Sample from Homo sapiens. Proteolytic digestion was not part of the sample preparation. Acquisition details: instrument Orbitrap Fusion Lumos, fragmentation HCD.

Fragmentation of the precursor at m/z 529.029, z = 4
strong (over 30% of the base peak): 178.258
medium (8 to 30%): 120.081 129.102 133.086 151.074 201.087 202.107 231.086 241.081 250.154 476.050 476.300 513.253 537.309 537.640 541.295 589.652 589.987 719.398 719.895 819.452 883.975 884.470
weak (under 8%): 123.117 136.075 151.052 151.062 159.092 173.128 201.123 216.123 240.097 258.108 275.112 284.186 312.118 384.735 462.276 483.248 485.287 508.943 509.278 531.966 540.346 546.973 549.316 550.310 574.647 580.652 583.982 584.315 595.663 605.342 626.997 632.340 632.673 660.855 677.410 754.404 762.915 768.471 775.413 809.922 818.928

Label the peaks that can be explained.
540.346 (b5), 677.410 (b6 +H), 541.295 (b9++ +FQE), 605.342 (b10++ +K), 719.398 (b12++ +VE), 762.915 (b13++ +S), 508.943 (b13+++), 819.452 (b14++ +L), 883.975 (b15++ +E), 589.652 (b15+++), 632.340 (b16+++ +Q), 201.087 (y2-H2O), 754.404 (b13-NH3++), 120.081 (imm. F), 509.278 (b13+++ isotope), 589.987 (b15+++ isotope), 632.673 (b16+++ isotope), 719.895 (b12++ isotope), 884.470 (b15++ isotope)

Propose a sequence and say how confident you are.
* KAVIQHFQEKVESLEQEA (99%)